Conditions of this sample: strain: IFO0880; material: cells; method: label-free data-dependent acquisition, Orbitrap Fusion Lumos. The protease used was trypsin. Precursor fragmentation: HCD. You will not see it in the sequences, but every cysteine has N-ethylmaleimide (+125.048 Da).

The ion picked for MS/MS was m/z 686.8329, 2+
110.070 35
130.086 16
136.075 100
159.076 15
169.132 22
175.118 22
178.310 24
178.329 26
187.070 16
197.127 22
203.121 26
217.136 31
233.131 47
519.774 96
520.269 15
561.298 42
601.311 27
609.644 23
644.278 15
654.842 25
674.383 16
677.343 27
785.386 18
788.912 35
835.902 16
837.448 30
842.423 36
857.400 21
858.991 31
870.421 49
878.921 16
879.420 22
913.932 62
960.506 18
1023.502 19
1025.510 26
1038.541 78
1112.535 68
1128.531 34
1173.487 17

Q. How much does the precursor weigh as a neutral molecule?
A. Computed: 1371.651 Da. Method: (m/z − 1.00728) × 2.

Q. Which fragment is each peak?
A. y1 +R = 175.118, y5 = 561.298, y6 +L = 674.383, y7 +Y = 837.448, y9 +GM = 1025.510, y10 +S = 1112.535, b2-CH4SO = 197.127, a2 = 233.131, immonium Y = 136.075

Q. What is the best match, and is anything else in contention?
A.
1. M[+15.9949]ISGMYLGEVTR: 95%

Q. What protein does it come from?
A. Phosphotransferase (Rt10032_c09g3772, A0A511KIM7, Rhodotorula toruloides), residues 310 to 321 (other genes whose proteins hold it: 2).